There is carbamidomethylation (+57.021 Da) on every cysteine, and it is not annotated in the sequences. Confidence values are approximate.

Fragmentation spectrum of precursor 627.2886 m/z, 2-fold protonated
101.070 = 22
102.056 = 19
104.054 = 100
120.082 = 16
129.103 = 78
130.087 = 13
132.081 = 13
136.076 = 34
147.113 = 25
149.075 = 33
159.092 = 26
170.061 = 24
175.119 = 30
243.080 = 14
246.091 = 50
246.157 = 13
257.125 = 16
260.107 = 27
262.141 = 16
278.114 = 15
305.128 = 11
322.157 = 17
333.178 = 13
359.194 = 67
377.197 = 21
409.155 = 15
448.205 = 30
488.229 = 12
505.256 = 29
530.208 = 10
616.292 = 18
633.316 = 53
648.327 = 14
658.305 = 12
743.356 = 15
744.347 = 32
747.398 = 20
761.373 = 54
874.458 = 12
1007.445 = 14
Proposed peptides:
#1 MQYNMNIPDK (confidence 0.90)
Modifications: none; Theoretical neutral mass: 1252.5580 Da; Mass error: +3.7 ppm; Bonds covered: 4 of 9; Source protein: Uncharacterized protein TP-0789 domain-containing protein (HMPREF9195_00402, A0AA87NRQ3); Order not shown by the fragments: M1-Q2, Y3-I7
Interpreted peaks: 101.070 -> imm. Q | 104.054 -> imm. M | 129.103 -> y1-18 | 130.087 -> y1-17 | 136.076 -> imm. Y | 147.113 -> y1 | 243.080 -> b2-17 | 260.107 -> b2 | 262.141 -> y2 | 359.194 -> y3 | 409.155 -> int YNM
Looks chimeric with: WYKPSSEELQQQMAR/3 at m/z 627.64, with 175.119 -> y1 | 246.157 -> y2 | 377.197 -> y3 | 505.256 -> y4 | 633.316 -> y5 | 761.373 -> y6 | 874.458 -> y7 | 1007.445 -> b8

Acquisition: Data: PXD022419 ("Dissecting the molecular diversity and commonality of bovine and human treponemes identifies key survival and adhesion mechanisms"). Digested with trypsin. Data were collected on Q Exactive.